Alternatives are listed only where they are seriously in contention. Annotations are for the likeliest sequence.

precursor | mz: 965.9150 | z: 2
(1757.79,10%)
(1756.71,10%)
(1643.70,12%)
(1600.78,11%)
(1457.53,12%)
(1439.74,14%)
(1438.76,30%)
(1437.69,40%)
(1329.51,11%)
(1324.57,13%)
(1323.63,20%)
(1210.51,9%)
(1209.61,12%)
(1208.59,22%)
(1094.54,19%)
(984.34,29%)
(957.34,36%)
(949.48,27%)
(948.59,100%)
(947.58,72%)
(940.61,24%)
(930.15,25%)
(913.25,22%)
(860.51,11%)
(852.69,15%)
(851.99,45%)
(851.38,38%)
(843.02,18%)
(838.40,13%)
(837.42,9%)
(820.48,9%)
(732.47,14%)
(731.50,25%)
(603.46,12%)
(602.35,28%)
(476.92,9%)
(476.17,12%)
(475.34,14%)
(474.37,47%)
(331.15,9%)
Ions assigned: {"474.37": "y3 +WLR", "602.35": "y4 +Q", "731.50": "y5 +E", "860.51": "y6 +E", "947.58": "y7 +S", "1094.54": "y8 +M[Oxidation]", "1208.59": "y9 +N", "1323.63": "y10 +D", "1437.69": "y11 +N", "1600.78": "y12 +Y", "851.38": "y13^2 +T", "331.15": "b3 +[Carbamidomethyl]-TAT", "837.42": "b7", "984.34": "b8 +M[Oxidation]", "1329.51": "b11 +SEE", "1457.53": "b12 +Q", "1643.70": "b13 +W", "1756.71": "b14 +L", "957.34": "p-H2O^2", "475.34": "y3 iso1", "603.46": "y4 iso1", "732.47": "y5 iso1", "1209.61": "y9 iso1", "1324.57": "y10 iso1", "1438.76": "y11 iso1", "1757.79": "b14 iso1"}
Candidate sequences:
#1 [Carbamidomethyl]-TATYNDNM[Oxidation]SEEQWLR [70%]

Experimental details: Sample organism: Saccharomyces cerevisiae. Digestion: trypsin. MS instrument: Orbitrap Fusion. Fragment m/z values are accurate only to about 0.5.